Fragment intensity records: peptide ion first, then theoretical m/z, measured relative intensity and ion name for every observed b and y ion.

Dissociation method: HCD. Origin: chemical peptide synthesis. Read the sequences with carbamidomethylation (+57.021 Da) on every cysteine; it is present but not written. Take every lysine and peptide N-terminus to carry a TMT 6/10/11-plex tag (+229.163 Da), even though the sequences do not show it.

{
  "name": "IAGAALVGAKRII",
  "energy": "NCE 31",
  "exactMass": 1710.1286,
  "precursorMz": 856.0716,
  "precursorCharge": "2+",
  "msms": [[343.254, 100, "b1"], [401.287, 8, "y3"], [414.291, 54, "b2"], [471.313, 16, "b3"], [542.350, 28, "b4"], [549.882, 6, "y8²⁺"], [585.400, 8, "y9²⁺"], [613.387, 26, "b5"], [649.430, 6, "y11²⁺"], [684.948, 16, "y12²⁺"], [726.471, 39, "b6"], [733.982, 64, "b11²⁺"], [758.545, 7, "y4"], [790.524, 68, "b12²⁺"], [825.540, 43, "b7"], [829.582, 6, "y5"], [882.561, 12, "b8"], [886.604, 47, "y6"], [953.598, 8, "b9"], [985.672, 21, "y7"], [1098.756, 17, "y8"], [1169.793, 18, "y9"], [1240.830, 9, "y10"], [1297.852, 24, "y11"], [1368.889, 41, "y12"]]
}

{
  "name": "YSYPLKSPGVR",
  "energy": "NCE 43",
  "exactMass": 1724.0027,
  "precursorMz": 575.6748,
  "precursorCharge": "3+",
  "msms": [[175.119, 100, "y1"], [274.187, 3, "y2"], [331.209, 4, "y3"], [393.234, 29, "b1"], [428.262, 24, "y4"], [436.779, 3, "y6²⁺"], [480.266, 47, "b2"], [515.294, 12, "y5"], [541.848, 27, "y8²⁺"], [605.865, 23, "b6²⁺"], [623.379, 7, "y9²⁺"], [643.329, 45, "b3"], [649.381, 15, "b7²⁺"], [666.896, 14, "y10²⁺"], [726.419, 11, "b9²⁺"], [853.466, 7, "b5"], [872.552, 4, "y6"], [1082.688, 16, "y8"], [1332.784, 4, "y10"]]
}

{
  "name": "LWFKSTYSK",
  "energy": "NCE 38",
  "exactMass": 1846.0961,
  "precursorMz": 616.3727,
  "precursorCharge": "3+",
  "msms": [[343.254, 98, "b1"], [376.276, 34, "y1"], [463.308, 47, "y2"], [517.334, 31, "b4²⁺"], [529.334, 43, "b2"], [560.850, 13, "b5²⁺"], [586.358, 28, "y6²⁺"], [611.373, 36, "b6²⁺"], [626.371, 41, "y3"], [659.892, 47, "y7²⁺"], [676.402, 21, "b3"], [692.905, 13, "b7²⁺"], [727.419, 26, "y4"], [736.421, 14, "b8²⁺"], [752.932, 100, "y8²⁺"], [814.451, 57, "y5"]]
}

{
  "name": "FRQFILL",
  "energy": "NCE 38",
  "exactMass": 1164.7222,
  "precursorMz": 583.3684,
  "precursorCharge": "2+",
  "msms": [[132.102, 13, "y1"], [245.186, 32, "y2"], [377.239, 4, "b1"], [404.737, 72, "b4²⁺"], [461.279, 100, "b5²⁺"], [517.821, 66, "b6²⁺"], [533.340, 12, "b2"], [633.397, 1, "y5"], [661.398, 2, "b3"], [789.498, 3, "y6"], [808.467, 16, "b4"], [921.551, 22, "b5"], [1034.635, 4, "b6"]]
}

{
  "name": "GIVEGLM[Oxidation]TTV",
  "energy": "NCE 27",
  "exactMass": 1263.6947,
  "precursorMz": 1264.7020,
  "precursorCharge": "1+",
  "msms": [[287.192, 6, "b1"], [400.276, 31, "b2"], [499.344, 54, "b3"], [628.387, 91, "b4"], [685.408, 35, "b5"], [766.365, 4, "y7"], [798.492, 100, "b6"], [865.434, 5, "y8"], [945.528, 47, "b7"], [1046.575, 32, "b8"], [1147.623, 36, "b9"]]
}

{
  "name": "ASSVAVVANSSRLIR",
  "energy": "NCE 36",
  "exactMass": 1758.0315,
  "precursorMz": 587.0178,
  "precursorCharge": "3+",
  "msms": [[175.119, 73, "y1"], [288.203, 5, "y2"], [301.207, 10, "b1"], [366.230, 12, "y6²⁺"], [388.239, 4, "b2"], [401.287, 4, "y3"], [458.770, 5, "y8²⁺"], [475.271, 30, "b3"], [508.304, 8, "y9²⁺"], [557.838, 5, "y10²⁺"], [574.340, 44, "b4"], [593.357, 7, "y11²⁺"], [645.377, 100, "b5"], [679.883, 23, "b12²⁺"], [686.407, 7, "y13²⁺"], [729.923, 13, "y14²⁺"], [731.452, 3, "y6"], [736.425, 17, "b13²⁺"], [744.445, 55, "b6"], [792.967, 24, "b14²⁺"], [843.514, 8, "b7"], [845.495, 4, "y7"], [916.532, 5, "y8"], [1015.601, 6, "y9"]]
}

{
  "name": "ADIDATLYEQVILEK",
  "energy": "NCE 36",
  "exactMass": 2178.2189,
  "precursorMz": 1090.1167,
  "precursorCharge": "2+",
  "msms": [[301.207, 18, "b1"], [376.276, 57, "y1"], [416.234, 79, "b2"], [505.318, 38, "y2"], [529.318, 16, "b3"], [618.402, 55, "y3"], [644.345, 100, "b4"], [715.382, 31, "b5"], [731.486, 39, "y4"], [816.430, 40, "b6"], [830.555, 19, "y5"], [929.514, 44, "b7"], [958.613, 17, "y6"], [1087.656, 21, "y7"], [1092.578, 27, "b8"], [1221.620, 28, "b9"], [1250.719, 22, "y8"], [1349.679, 26, "b10"], [1363.803, 11, "y9"], [1448.747, 20, "b11"], [1464.851, 9, "y10"], [1535.888, 19, "y11"], [1561.831, 13, "b12"], [1650.915, 7, "y12"], [1674.915, 5, "b13"], [1763.999, 6, "y13"], [1803.958, 4, "b14"], [1879.026, 2, "y14"]]
}

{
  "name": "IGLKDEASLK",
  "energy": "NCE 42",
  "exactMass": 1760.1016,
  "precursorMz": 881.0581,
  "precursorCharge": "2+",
  "msms": [[343.254, 59, "b1"], [376.276, 100, "y1"], [400.276, 64, "b2"], [489.360, 31, "y2"], [493.326, 14, "b5²⁺"], [513.360, 32, "b3"], [557.847, 9, "b6²⁺"], [576.392, 34, "y3"], [593.366, 4, "b7²⁺"], [624.882, 4, "y7²⁺"], [636.882, 3, "b8²⁺"], [647.429, 30, "y4"], [681.424, 3, "y8²⁺"], [693.424, 1, "b9²⁺"], [709.935, 10, "y9²⁺"], [776.472, 34, "y5"], [870.618, 17, "b4"], [891.498, 18, "y6"], [985.645, 57, "b5"], [1114.687, 22, "b6"], [1185.724, 12, "b7"], [1248.756, 8, "y7"], [1272.756, 14, "b8"], [1361.840, 3, "y8"], [1385.840, 3, "b9"], [1418.862, 9, "y9"]]
}

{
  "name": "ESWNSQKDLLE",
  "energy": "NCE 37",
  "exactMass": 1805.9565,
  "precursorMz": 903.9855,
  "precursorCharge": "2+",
  "msms": [[261.145, 1, "y2"], [359.213, 25, "b1"], [446.245, 21, "b2"], [632.324, 9, "b3"], [659.861, 8, "b7²⁺"], [717.375, 100, "b8²⁺"], [746.367, 16, "b4"], [773.917, 21, "b9²⁺"], [830.459, 11, "b10²⁺"], [833.399, 9, "b5"], [846.513, 9, "y5"], [961.458, 10, "b6"], [974.572, 3, "y6"], [1061.604, 8, "y7"], [1175.647, 6, "y8"], [1361.726, 6, "y9"], [1433.743, 1, "b8"], [1448.758, 6, "y10"]]
}

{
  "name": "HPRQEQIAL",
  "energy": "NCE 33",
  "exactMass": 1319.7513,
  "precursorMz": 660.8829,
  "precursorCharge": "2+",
  "msms": [[132.102, 5, "y1"], [203.139, 12, "y2"], [316.223, 2, "y3"], [367.229, 70, "b1"], [374.724, 3, "b4²⁺"], [439.246, 36, "b5²⁺"], [503.275, 75, "b6²⁺"], [559.817, 88, "b7²⁺"], [595.336, 100, "b8²⁺"], [620.383, 7, "b3"], [877.484, 3, "b5"], [954.537, 49, "y8"], [1005.543, 7, "b6"], [1118.627, 3, "b7"]]
}